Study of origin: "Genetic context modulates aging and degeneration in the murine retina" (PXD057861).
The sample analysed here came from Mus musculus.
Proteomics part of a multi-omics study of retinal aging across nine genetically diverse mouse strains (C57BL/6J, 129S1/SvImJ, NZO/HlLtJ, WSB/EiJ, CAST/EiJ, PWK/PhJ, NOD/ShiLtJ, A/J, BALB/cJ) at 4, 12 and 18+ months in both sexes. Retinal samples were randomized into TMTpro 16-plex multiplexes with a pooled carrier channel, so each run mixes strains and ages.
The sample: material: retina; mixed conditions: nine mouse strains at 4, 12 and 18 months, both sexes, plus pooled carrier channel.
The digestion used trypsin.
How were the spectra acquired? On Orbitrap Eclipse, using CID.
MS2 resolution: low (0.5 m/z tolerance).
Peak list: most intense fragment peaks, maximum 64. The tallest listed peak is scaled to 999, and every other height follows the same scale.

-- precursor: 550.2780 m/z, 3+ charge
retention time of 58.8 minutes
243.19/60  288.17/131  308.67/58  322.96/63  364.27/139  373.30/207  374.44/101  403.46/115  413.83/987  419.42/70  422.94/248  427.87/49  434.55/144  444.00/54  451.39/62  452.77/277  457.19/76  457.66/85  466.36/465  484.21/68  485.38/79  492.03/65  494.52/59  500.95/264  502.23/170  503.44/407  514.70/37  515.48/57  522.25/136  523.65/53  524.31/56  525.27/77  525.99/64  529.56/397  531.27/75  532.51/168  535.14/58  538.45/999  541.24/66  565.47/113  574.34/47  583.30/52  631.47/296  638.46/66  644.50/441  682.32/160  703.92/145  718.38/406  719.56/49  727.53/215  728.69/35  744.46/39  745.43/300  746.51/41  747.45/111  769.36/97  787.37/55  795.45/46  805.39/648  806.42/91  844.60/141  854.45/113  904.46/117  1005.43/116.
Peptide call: (tmtpro)-EPITVSSEQMSH (99%)
Elemental formula: C63[13C]7H114N16[15N]2O25S
Calculated mass: 1647.8099 Da
Precursor error: +1.4 ppm
Intensity explained: 54%
Cleavages seen: 10 of 11
From protein: Carbonic anhydrase 2 (Ca2, P00920)
Organism: Mus musculus
Specificity: one end was not made by the enzyme
Residues whose order the peaks leave open: E1-P2
Fragment ions:
243.19	y_2
502.23	y_4
631.47	y_5
718.38	y_6
805.39	y_7
403.46	y_7(2+)
904.46	y_8
452.77	y_8(2+)
1005.43	y_9
531.27	b_2
644.50	b_3
745.43	b_4
373.30	b_4(2+)
844.60	b_5
422.94	b_5(2+)
466.36	b_6(2+)
638.46	b_9(2+)
703.92	b_10(2+)
747.45	b_11(2+)
484.21	y_4-H2O
787.37	y_7-H2O
727.53	b_4-H2O
500.95	b_7-H2O(2+)
565.47	b_8-H2O(2+)
503.44	a_2 or y_9(2+)
719.56	y_6 isotope
728.69	b_4-H2O isotope
746.51	b_4 isotope
806.42	y_7 isotope